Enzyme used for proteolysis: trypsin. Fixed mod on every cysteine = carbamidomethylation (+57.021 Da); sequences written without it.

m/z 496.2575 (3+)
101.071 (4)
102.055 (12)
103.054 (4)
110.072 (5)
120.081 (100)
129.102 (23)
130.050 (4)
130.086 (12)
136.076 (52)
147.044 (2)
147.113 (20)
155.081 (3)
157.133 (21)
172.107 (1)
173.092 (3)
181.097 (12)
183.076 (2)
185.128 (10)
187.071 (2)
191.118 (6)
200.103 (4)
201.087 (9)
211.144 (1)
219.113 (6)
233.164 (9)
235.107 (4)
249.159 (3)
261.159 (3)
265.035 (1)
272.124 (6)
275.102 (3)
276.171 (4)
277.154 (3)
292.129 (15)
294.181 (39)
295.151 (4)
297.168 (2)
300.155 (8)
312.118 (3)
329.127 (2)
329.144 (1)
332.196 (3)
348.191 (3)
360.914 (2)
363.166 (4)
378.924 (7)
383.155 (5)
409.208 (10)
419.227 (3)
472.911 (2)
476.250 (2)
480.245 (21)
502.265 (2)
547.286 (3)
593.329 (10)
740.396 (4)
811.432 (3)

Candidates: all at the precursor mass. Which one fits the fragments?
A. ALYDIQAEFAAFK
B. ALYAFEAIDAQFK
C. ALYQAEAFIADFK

C

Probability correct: 0.99
Assignments:
120.08	Imm-F
136.08	Imm-Y
294.18	y2
129.10	y1-18
157.13	a2
480.25	y4
147.11	y1
292.13	int(YQ)
130.09	y1-17
102.06	Imm-E
593.33	y5
185.13	b2
409.21	y3
233.16	int(FI-28)
201.09	int(AE)
300.16	int(IAD)
272.12	int(AEA)
219.11	int(AF)
191.12	int(AF-28)
363.17	int(YQA)
276.17	y2-18
200.10	int(QA)
740.40	y6
101.07	Imm-Q
547.29	b5
277.15	y2-17
348.19	b3
261.16	int(FI)
811.43	y7
332.20	int(AFI)
173.09	int(AE-28)
183.08	int(AE-18)
187.07	int(AD)
476.25	b4
297.17	y5^2+
172.11	int(QA-28)
329.14	int(QAE)